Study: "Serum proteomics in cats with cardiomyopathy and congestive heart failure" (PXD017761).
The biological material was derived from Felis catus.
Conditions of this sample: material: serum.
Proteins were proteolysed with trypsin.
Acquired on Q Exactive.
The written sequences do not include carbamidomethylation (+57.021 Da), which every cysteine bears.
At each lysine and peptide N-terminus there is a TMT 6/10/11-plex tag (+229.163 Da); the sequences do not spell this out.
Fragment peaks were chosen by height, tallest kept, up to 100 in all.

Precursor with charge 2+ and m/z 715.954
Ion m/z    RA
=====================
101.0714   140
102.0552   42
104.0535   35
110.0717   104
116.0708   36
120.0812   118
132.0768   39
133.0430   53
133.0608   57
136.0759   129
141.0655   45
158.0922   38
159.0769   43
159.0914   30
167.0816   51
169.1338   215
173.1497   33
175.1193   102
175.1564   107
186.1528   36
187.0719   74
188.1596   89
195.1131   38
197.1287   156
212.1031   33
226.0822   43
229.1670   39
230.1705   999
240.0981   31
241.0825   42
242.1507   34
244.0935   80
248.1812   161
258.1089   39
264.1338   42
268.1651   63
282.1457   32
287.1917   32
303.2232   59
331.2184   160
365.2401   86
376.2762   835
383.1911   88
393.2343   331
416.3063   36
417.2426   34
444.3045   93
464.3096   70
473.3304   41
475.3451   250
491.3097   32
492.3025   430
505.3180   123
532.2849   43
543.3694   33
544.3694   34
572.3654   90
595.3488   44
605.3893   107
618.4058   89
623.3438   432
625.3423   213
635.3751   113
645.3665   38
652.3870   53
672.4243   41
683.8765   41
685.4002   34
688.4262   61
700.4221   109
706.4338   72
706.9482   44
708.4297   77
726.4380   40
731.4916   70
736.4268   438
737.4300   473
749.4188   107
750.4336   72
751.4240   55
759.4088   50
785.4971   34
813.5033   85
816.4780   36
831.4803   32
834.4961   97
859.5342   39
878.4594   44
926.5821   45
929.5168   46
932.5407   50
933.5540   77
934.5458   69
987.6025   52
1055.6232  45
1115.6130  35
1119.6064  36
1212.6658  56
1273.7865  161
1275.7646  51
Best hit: TIQQLLEK
ID confidence: 99%
Runners-up: none in contention
Molecular formula: C59[13C]8H117N13[15N]2O18; Calculated monoisotopic mass: 1429.8910 Da; Explained intensity: 31%; Backbone bonds with an ion: 7 of 7; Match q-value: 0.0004; Protein: Inter-alpha-trypsin inhibitor heavy chain 4 (ITIH4, A0ABI7XZM6); Protein positions: 606-613; Species: Felis catus; Precursor neutral mass: 1429.893 Da; Specificity: one end was not made by the enzyme
Fragment ions: 376.2762 [y1+], 505.3180 [y2+], 618.4058 [y3+], 731.4916 [y4+], 859.5342 [y5+], 987.6025 [y6+], 331.2184 [b1+], 444.3045 [b2+], 572.3654 [b3+], 700.4221 [b4+], 813.5033 [b5+], 926.5821 [b6+], 1055.6232 [b7+], 303.2232 [a1+], 416.3063 [a2+], 544.3694 [a3+], 672.4243 [a4+], 706.9482 [p-H2O++], 101.0714 [Imm-Q], 102.0552 [Imm-E], 230.1705 [intact tag]